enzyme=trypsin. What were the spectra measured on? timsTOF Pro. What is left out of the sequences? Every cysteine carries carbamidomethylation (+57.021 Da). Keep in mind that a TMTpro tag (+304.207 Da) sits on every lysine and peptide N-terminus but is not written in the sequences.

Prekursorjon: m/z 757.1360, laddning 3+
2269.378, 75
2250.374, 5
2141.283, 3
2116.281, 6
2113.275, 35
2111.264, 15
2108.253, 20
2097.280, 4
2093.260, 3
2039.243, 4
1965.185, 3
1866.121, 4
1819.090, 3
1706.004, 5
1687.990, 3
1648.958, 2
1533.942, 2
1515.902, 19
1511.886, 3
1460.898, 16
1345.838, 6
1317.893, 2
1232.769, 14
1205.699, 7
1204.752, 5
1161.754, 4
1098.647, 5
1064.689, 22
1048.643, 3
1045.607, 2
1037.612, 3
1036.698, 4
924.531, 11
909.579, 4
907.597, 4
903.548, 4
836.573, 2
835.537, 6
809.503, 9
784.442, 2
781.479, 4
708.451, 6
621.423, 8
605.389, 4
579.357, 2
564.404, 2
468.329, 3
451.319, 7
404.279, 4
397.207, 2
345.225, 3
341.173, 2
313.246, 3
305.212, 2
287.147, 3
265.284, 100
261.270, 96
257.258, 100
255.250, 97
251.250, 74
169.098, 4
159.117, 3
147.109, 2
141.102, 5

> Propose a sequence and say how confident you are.
* VKVEPAIDTSGIK, 0.99

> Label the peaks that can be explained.
451.319 -> y_1, 564.404 -> y_2, 621.423 -> y_3, 708.451 -> y_4, 809.503 -> y_5, 924.531 -> y_6, 1037.612 -> y_7, 1205.699 -> y_9, 1866.121 -> y_12, 404.279 -> b_1, 836.573 -> b_2, 468.329 -> b_3++, 1064.689 -> b_4, 1161.754 -> b_5, 1232.769 -> b_6, 1460.898 -> b_8, 781.479 -> b_9++, 1648.958 -> b_10, 1706.004 -> b_11, 1819.090 -> b_12, 1687.990 -> b_11-H2O, 1036.698 -> a_4, 2269.378 -> parent, 305.212 -> whole tag